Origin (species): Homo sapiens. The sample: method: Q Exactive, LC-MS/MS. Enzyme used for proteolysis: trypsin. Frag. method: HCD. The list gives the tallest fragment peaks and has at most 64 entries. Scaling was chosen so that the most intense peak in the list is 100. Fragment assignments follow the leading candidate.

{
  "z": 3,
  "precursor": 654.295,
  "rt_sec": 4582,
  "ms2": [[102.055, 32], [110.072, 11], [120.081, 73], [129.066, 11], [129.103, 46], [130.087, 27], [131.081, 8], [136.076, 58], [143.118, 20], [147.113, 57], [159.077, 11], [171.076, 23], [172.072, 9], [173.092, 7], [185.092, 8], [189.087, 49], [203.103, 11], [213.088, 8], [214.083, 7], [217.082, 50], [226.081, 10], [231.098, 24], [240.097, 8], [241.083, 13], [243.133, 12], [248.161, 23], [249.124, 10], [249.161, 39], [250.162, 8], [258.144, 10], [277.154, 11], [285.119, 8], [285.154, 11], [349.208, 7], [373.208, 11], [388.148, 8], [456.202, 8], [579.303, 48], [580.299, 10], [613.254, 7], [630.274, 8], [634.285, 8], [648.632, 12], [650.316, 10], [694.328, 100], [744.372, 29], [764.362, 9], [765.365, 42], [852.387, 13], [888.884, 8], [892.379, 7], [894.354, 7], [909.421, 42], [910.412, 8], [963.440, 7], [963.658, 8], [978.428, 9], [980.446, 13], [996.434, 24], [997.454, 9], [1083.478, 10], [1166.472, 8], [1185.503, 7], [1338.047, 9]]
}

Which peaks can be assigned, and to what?
147.113	y1
248.161	y2
349.208	y3
579.303	y5
694.328	y6
765.365	y7
909.421	y9
1083.478	y11
217.082	b2
388.148	b4
630.274	b6
129.103	y1-H2O
130.087	y1-NH3
613.254	b6-NH3
189.087	a2
131.081	internal SA-CO
159.077	internal SA
172.072	internal NG
185.092	internal TT-H2O
203.103	internal TT
213.088	internal TE-H2O
231.098	internal TE
243.133	internal LE
249.124	internal FT
285.154	internal NGL
102.055	immonium E
120.081	immonium F

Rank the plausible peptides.
SENGLEFTSSGSAN(+0.98)TETTK, 0.99